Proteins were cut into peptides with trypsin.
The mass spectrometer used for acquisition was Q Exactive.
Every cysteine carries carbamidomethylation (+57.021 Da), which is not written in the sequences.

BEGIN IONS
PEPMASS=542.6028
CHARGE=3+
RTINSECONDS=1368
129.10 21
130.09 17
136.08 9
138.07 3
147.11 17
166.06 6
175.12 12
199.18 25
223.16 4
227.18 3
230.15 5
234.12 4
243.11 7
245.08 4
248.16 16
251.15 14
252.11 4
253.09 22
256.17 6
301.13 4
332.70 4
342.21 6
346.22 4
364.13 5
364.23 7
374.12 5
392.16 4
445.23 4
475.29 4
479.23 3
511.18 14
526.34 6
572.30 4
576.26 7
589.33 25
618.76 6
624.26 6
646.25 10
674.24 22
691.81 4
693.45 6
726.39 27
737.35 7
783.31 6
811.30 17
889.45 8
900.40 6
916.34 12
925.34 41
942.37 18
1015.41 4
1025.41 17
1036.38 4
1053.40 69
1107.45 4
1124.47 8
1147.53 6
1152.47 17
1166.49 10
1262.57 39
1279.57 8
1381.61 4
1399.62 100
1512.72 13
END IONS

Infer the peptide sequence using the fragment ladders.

Precursor: m/z 542.6028; charge: 3+; neutral mass: 1624.787 Da.

y ladder from the C-terminus, baseline water + proton = 19.018:
y1 147.11: +128.09 = K
y2 248.16: +101.05 = T
y4 475.29: +227.13 = a gap that fits A + R, or L/I + N, or Q + V (order open)
y5 589.33: +114.04 = N
y6 726.39: +137.06 = H
y7 889.45: +163.06 = Y
y9 1147.53: +258.08 = a mass that would fit E + E
y10 1262.57: +115.04 = D
y11 1399.62: +137.05 = H
y12 1512.72: +113.10 = L/I
The last y ion falls 113.07 short of MH+, which corresponds to L/I

b ladder, read from the N-terminal end, beginning with a proton (1.007):
b2 227.18: +226.17 = a mass that would fit L/I + L/I
b3 364.23: +137.05 = H
b? 737.35: +373.12 = residues left unassigned
b? 900.40: +163.05 = Y
b? 1279.57: +379.17 = residues left unassigned
From the end of the b ladder to the whole peptide (MH+, less water): 328.21 = residues left unassigned

Joining the ladders at b 1279.57 and y 475.29: 128.06 = Q
Joining the ladders at b 1279.57 and y 248.16: 99.07 = V

These steps get as far as LLHD(258.08 Da)YHNQVTK, leaving the gaps open. L is written for L/I.

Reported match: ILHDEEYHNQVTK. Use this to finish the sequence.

EE weighs 258.085, for the gap of 258.08.
The whole peptide comes to 1624.785 Da, against 1624.787 measured.

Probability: 0.99
Fragment matches:
  129.10 y1-H2O
  130.09 y1-NH3
  136.08 immonium Y
  147.11 y1
  199.18 a2
  223.16 internal-LH-CO
  227.18 b2
  230.15 y2-H2O
  243.11 internal-NQ
  245.08 internal-DE
  248.16 y2
  251.15 internal-LH
  252.11 internal-HN
  253.09 internal-HD
  301.13 internal-YH
  346.22 b3-H2O
  364.23 b3
  374.12 internal-DEE
  445.23 y7++
  475.29 y4
  479.23 internal-HNQV
  511.18 internal-HDEE
  572.30 y5-NH3
  576.26 b9++
  589.33 y5
  691.81 y11-NH3++
  726.39 y6
  737.35 b6
  889.45 y7
  900.40 b7
  1147.53 y9
  1262.57 y10
  1279.57 b10
  1381.61 y11-H2O
  1399.62 y11
  1512.72 y12